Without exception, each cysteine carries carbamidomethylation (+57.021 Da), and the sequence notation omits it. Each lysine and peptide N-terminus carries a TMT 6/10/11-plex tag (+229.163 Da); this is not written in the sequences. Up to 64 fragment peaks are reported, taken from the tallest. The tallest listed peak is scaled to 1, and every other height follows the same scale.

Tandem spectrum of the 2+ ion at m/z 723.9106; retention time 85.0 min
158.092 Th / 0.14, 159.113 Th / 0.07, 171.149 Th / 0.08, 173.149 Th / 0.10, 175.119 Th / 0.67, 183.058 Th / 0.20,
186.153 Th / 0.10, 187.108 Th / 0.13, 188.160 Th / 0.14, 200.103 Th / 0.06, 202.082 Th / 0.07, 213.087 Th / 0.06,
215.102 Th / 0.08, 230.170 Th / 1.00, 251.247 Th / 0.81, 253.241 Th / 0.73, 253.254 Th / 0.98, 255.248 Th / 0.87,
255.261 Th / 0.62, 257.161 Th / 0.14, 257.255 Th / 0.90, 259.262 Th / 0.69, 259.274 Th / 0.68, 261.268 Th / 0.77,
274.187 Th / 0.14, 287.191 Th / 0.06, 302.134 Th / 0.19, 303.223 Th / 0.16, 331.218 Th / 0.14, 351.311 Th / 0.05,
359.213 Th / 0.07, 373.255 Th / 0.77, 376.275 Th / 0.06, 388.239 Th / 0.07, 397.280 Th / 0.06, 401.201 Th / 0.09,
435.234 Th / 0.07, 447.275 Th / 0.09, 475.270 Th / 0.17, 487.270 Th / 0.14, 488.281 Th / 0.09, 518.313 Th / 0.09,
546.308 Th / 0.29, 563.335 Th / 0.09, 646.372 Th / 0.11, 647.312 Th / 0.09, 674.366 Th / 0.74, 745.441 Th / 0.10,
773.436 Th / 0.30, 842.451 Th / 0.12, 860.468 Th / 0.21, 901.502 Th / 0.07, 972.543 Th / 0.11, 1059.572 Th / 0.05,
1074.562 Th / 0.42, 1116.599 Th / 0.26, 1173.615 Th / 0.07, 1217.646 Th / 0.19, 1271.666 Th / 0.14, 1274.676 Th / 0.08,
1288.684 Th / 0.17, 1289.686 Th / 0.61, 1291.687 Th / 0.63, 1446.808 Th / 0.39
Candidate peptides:
* TGSAQVSVDVVR (0.99)
Modifications: only the fixed ones; Calculated monoisotopic mass: 1445.8041 Da; Precursor error: +1.8 ppm; Share of listed intensity explained: 40%; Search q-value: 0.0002; Order taken from the database: none
Peak annotations: {"158.092": "y1-NH3+", "175.119": "y1+", "230.170": "cleaved tag", "257.161": "y2-NH3+", "274.187": "y2+", "302.134": "internal SVD", "303.223": "a1+", "331.218": "b1+", "373.255": "y3+", "388.239": "b2+", "401.201": "internal VSVD", "447.275": "a3+", "475.270": "b3+", "488.281": "y4+", "518.313": "a4+", "546.308": "b4+", "646.372": "a5+", "674.366": "b5+", "745.441": "a6+", "773.436": "b6+", "842.451": "b7-H2O+", "860.468": "b7+", "901.502": "y8+", "972.543": "y9+", "1059.572": "y10+", "1074.562": "b9+", "1116.599": "y11+", "1446.808": "precursor+"}

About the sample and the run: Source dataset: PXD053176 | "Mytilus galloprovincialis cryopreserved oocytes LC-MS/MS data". Source species: Mytilus galloprovincialis. Recorded for this sample: material: oocytes; multiplexed conditions: seawater control, DMSO 1.5 M, ethylene glycol 1.5 M, each cryoprotectant with flash freezing or monitored slow freezing; fraction: 3. Enzyme used for proteolysis: trypsin. Source instrument: LTQ Orbitrap Elite.